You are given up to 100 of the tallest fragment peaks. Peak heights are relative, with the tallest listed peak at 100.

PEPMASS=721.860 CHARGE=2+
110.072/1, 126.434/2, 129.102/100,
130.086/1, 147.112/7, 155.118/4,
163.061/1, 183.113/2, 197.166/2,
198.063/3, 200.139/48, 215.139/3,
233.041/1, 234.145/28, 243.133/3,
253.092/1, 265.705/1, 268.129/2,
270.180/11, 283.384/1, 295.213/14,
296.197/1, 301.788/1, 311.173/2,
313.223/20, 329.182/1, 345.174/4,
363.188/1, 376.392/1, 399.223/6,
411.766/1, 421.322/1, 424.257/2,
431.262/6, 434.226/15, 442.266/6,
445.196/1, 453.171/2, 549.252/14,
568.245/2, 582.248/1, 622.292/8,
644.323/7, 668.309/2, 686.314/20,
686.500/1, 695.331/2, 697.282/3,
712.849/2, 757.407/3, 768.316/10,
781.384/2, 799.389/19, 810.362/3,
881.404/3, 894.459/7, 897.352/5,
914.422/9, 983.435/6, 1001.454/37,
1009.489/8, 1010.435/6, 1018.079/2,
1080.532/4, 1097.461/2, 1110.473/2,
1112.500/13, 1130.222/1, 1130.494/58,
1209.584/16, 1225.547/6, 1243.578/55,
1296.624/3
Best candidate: AKIESDLHDAESK
Chance of being right: 99%
Other contenders: -
Calculated mass: 1441.7049 Da | Share of listed intensity explained: 85% | Organism: Sordaria macrospora | Measured neutral mass: 1441.705 Da
Labelled peaks: [(110.07, "imm H"), (129.10, "y(1)-H2O"), (130.09, "y(1)-NH3"), (147.11, "y(1)"), (183.11, "b(2)-NH3"), (200.14, "b(2)"), (215.14, "int(IE-CO)"), (234.15, "y(2)"), (243.13, "int(IE)"), (253.09, "int(HD)"), (295.21, "b(3)-H2O"), (296.20, "b(3)-NH3"), (313.22, "b(3)"), (345.17, "y(3)-H2O"), (363.19, "y(3)"), (424.26, "b(4)-H2O"), (434.23, "y(4)"), (442.27, "b(4)"), (445.20, "int(IESD)"), (453.17, "int(HDAE)"), (549.25, "y(5)"), (622.29, "y(11)²⁺"), (644.32, "b(6)"), (668.31, "y(6)-H2O"), (686.31, "y(6)"), (712.85, "precursor-H2O²⁺"), (757.41, "b(7)"), (781.38, "y(7)-H2O"), (799.39, "y(7)"), (894.46, "b(8)"), (914.42, "y(8)"), (983.44, "y(9)-H2O"), (1001.45, "y(9)"), (1009.49, "b(9)"), (1080.53, "b(10)"), (1112.50, "y(10)-H2O"), (1130.49, "y(10)"), (1209.58, "b(11)"), (1243.58, "y(11)"), (1296.62, "b(12)")]

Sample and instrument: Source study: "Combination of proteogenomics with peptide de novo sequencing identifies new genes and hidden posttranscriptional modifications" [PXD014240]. Organism of origin: Sordaria macrospora. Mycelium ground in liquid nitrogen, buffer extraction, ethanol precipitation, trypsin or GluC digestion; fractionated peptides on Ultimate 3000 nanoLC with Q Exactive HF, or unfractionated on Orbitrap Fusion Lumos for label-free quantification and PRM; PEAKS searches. Conditions of this sample: strain: R19027 (wild type); genotype: wild type; genome: PRJNA391581; material: mycelium; time: 7 days; medium: BMM liquid medium; method: trypsin digestion, pH 8. Protein cleavage by trypsin.